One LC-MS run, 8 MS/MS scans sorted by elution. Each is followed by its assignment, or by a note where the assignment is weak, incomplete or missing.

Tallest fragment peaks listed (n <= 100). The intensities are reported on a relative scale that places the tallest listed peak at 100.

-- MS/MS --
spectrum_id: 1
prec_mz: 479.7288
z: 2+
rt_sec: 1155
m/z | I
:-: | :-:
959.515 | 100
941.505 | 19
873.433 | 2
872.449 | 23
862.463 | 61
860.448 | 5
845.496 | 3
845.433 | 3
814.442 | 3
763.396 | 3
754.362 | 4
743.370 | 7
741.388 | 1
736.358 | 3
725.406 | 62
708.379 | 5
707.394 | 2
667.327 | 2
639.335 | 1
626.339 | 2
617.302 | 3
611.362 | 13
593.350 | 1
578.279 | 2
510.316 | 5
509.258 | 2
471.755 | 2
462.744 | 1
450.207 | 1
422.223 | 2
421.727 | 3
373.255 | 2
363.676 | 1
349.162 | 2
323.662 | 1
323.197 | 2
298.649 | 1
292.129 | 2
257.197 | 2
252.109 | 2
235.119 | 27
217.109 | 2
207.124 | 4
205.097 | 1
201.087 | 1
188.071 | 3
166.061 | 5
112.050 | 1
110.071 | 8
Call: RTHNSASW
Probability correct: 0.70
Runners-up: SHQRSASW [0.10]
The evidence is split between these peptides.
Peak identities, assuming the first: 110.07 [H immonium]; 205.10 [y1]; 292.13 [y2]; 298.65 [b5 2+]; 509.26 [b4]; 578.28 [b5-H2O]; 639.34 [a6]; 667.33 [b6]; 754.36 [b7]

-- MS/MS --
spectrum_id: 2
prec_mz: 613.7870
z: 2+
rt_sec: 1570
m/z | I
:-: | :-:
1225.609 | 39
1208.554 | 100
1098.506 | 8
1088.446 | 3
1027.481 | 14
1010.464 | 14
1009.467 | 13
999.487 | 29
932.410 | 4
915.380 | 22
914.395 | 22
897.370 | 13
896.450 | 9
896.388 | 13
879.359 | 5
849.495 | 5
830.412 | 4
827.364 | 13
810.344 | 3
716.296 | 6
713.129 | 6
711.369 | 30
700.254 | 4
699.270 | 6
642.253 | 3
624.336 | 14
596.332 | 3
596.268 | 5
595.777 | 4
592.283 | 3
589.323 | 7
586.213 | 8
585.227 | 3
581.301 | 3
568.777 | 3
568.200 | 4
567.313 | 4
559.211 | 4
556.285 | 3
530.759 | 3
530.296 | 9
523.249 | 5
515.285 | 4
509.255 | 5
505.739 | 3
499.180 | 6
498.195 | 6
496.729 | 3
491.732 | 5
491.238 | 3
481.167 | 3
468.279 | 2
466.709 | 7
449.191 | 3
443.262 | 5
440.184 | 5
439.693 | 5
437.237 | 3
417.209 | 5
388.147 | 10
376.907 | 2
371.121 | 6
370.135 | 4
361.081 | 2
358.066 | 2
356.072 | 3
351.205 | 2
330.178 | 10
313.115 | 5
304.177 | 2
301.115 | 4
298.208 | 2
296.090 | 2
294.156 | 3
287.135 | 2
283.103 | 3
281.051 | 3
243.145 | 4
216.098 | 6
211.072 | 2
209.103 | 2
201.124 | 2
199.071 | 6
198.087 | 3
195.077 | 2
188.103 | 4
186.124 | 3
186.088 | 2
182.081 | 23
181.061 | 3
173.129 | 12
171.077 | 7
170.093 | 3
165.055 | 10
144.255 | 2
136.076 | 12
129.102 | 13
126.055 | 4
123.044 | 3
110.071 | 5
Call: no peptide assigned

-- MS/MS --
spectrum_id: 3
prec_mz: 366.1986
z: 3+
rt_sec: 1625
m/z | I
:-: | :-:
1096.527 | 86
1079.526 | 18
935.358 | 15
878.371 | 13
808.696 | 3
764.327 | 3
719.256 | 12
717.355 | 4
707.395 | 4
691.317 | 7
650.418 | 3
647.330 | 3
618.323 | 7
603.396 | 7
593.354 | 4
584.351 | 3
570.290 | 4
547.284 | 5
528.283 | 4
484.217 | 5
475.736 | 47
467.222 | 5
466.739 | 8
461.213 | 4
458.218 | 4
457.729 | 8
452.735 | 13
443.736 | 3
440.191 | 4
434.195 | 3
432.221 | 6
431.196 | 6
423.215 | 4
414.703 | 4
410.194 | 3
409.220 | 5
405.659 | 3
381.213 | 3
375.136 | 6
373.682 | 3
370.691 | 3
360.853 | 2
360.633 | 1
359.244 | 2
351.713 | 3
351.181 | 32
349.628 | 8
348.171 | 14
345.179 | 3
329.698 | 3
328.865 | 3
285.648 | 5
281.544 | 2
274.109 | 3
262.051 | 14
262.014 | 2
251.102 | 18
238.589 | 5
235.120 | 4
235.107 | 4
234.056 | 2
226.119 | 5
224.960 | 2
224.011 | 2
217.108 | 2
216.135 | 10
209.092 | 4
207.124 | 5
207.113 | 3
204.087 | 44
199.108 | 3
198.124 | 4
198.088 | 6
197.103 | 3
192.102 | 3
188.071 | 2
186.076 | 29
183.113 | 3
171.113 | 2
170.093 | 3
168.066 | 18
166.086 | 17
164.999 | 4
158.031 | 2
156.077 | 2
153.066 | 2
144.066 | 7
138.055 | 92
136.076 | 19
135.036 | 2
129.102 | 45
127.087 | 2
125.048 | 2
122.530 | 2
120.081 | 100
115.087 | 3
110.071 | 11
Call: no confident match

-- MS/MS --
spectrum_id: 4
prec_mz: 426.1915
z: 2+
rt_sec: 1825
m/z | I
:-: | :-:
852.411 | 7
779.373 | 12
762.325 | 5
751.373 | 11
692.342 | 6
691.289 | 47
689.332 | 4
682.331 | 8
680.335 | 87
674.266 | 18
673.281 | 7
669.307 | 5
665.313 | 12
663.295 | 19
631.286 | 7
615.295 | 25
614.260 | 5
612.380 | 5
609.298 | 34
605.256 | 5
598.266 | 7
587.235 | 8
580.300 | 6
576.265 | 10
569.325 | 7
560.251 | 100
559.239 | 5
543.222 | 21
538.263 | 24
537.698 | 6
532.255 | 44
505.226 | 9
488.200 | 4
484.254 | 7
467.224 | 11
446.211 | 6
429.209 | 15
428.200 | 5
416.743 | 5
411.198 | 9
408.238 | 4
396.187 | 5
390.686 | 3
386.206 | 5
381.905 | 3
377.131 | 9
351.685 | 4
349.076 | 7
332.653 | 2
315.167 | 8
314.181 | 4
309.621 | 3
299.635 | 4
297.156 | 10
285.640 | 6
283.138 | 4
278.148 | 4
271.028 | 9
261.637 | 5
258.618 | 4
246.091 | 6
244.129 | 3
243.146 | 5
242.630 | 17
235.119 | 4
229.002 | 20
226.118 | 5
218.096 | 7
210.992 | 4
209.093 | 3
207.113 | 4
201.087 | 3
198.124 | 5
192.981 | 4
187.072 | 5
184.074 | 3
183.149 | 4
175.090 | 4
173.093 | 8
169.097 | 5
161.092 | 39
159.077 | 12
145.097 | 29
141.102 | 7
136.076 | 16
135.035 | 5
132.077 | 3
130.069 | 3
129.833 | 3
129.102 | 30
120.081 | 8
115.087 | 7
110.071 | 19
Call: DAKNMMAA
Probability correct: 0.90
Calculated mass: 850.3677 Da; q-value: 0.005; Order not shown by the fragments: D1-A2
Peak identities: 159.08 [a2]; 161.09 [y2]; 187.07 [b2]; 297.16 [b3-H2O]; 314.18 [AKN internal]; 315.17 [b3]; 377.13 [NMM internal]; 411.20 [b4-H2O]; 429.21 [b4]; 505.23 [KNMM internal]; 532.26 [a5]; 543.22 [b5-NH3]; 560.25 [b5]; 663.30 [a6]; 665.31 [y6]; 673.28 [b6-H2O]; 674.27 [b6-NH3]; 691.29 [b6]; 762.33 [b7]

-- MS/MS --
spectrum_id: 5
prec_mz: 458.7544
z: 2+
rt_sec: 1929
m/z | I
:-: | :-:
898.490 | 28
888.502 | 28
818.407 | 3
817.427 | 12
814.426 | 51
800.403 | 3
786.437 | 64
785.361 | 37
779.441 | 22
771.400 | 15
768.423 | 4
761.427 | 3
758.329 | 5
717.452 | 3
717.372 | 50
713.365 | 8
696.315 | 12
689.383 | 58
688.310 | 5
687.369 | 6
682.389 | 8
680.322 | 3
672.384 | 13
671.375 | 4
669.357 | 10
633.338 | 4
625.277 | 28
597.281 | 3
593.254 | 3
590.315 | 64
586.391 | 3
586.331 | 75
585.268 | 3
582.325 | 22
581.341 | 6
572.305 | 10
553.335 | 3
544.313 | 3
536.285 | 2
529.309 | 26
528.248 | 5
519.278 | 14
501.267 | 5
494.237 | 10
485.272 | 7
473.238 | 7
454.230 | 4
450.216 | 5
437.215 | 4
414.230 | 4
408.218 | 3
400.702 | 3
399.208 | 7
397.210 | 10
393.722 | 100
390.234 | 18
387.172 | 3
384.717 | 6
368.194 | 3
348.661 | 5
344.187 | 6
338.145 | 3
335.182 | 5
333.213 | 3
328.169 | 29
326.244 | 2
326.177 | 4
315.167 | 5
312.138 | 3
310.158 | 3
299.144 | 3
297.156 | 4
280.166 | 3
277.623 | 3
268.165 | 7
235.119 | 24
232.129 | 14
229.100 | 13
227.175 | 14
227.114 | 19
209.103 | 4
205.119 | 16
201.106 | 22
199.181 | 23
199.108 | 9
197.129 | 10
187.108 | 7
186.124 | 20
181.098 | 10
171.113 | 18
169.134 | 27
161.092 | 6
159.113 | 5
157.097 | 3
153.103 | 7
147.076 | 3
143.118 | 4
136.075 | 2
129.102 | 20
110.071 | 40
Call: HPTLLQHA
Probability correct: 0.80
Peak identities: 110.07 [H immonium]; 209.10 [y2-H2O]; 227.11 [y2]; 235.12 [b2]; 338.15 [y3-NH3]; 414.23 [b7 2+]; 581.34 [y5]; 672.38 [b6-H2O]; 682.39 [y6]; 761.43 [y7-H2O]; 779.44 [y7]
Likely interfering peptide: MPVAEGKSV [z=2] - 205.12 [y2]; 229.10 [b2]; 328.17 [b3]; 333.21 [y3]; 390.23 [y4]; 399.21 [b4]; 519.28 [y5]; 528.25 [b5]; 585.27 [b6]; 590.32 [y6]; 689.38 [y7]; 713.37 [b7]; 786.44 [y8]; 800.40 [b8]

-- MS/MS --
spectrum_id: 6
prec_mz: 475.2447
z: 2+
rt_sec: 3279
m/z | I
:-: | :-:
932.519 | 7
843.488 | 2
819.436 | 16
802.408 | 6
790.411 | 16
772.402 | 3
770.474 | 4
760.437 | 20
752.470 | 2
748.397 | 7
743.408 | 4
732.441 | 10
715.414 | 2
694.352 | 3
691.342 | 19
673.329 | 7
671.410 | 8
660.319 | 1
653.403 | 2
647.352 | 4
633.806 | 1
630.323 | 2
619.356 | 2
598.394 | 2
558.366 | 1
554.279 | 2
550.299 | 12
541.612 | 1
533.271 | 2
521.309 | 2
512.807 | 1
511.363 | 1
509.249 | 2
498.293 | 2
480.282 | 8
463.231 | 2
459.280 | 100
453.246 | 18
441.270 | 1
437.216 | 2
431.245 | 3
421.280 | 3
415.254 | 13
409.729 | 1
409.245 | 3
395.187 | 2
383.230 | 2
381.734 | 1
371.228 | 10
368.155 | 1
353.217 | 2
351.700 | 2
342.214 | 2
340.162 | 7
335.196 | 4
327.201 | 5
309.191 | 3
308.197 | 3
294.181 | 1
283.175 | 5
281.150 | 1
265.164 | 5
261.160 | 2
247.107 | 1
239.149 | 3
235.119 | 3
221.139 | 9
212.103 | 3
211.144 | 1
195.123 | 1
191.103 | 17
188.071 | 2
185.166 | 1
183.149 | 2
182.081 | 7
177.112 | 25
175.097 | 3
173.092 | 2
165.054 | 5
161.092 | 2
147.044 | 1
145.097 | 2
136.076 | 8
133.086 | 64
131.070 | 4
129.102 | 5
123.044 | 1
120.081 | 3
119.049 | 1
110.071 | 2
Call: not identified
Some peaks fit a peptide that may have been co-isolated: IPNQPPLTA [z=2] - 191.10 [y2]; 211.14 [b2]; 453.25 [b4]; 498.29 [y5]; 550.30 [b5]; 647.35 [b6]; 760.44 [b7]

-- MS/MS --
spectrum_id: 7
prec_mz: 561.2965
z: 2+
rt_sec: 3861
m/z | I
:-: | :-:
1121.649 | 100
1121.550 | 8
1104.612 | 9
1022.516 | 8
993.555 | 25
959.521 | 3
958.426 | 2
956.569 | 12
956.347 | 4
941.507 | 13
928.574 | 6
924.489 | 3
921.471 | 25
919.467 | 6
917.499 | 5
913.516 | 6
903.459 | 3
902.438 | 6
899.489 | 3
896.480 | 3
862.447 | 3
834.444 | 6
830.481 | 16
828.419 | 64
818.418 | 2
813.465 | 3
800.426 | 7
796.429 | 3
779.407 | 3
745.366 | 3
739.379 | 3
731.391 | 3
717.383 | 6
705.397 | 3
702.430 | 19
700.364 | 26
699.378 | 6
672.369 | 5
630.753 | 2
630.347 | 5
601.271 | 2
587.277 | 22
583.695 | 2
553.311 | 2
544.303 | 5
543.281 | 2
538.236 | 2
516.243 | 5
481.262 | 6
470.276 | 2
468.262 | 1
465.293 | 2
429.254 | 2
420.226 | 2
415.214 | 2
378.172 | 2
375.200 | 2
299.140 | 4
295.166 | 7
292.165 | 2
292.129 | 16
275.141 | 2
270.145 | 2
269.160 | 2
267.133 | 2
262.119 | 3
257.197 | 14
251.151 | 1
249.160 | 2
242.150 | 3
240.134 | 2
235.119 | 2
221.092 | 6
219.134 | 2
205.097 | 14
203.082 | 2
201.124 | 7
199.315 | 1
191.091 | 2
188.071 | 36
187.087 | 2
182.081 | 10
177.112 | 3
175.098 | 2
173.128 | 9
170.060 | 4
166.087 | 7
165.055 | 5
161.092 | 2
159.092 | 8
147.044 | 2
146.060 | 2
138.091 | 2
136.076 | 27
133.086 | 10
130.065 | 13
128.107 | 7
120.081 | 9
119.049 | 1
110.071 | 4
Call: VTSEKTALSW
Probability correct: 0.99
Calculated mass: 1120.5764 Da; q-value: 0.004; Order not shown by the fragments: K5-A7
Peak identities: 159.09 [W immonium]; 173.13 [a2]; 187.09 [y1-H2O]; 201.12 [b2]; 205.10 [y1]; 270.15 [b3-H2O]; 292.13 [y2]; 699.38 [b7-H2O]; 700.36 [b7-NH3]; 705.40 [y6]; 717.38 [b7]; 834.44 [y7]; 899.49 [b9-H2O]; 903.46 [y8-H2O]; 917.50 [b9]; 921.47 [y8]; 1022.52 [y9]

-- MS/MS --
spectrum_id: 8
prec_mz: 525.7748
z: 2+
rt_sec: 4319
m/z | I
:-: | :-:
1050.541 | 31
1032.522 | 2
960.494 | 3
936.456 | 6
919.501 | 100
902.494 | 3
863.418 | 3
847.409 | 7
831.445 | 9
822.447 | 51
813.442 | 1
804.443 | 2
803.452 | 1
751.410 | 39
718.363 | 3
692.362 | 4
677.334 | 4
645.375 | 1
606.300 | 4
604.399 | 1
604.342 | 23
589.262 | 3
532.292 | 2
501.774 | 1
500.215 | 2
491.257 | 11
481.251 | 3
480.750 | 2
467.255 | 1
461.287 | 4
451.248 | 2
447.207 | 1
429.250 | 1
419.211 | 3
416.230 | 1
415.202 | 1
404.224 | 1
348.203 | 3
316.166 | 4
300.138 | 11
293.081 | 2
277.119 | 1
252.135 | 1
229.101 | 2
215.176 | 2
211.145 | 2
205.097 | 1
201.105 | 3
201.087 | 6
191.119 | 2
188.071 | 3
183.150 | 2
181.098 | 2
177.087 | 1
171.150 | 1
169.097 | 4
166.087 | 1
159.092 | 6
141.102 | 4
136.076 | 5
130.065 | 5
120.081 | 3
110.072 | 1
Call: MPAFTTVQR
Probability correct: 0.90
Calculated mass: 1049.5328 Da; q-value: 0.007; Order not shown by the fragments: T5-R9
Peak identities: 120.08 [F immonium]; 141.10 [PA-CO internal]; 169.10 [PA internal]; 201.11 [a2]; 229.10 [b2]; 300.14 [b3]; 316.17 [PAF internal]; 419.21 [a4]; 447.21 [b4]; 451.25 [y8-H2O 2+]; 604.34 [y5]; 751.41 [y6]; 804.44 [y7-H2O]; 822.45 [y7]; 919.50 [y8]; 1050.54 [precursor]
Likely interfering peptide: LPLHPSWEA [z=2] - 211.15 [b2]; 461.29 [b4]; 589.26 [y5]; 645.38 [b6]; 936.46 [y8]; 960.49 [b8]

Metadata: Sample species: Homo sapiens. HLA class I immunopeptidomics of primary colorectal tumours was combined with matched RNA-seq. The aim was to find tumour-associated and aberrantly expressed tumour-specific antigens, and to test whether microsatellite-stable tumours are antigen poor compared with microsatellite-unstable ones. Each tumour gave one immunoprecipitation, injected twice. Conditions of this sample: material: primary tumor tissue (colon); clinical group: colorectal adenocarcinoma; extract: HLA class I peptides (W6/32 immunoprecipitation). Was there a digestion step? No, the peptides were measured without protease treatment. The data come from Orbitrap Ascend.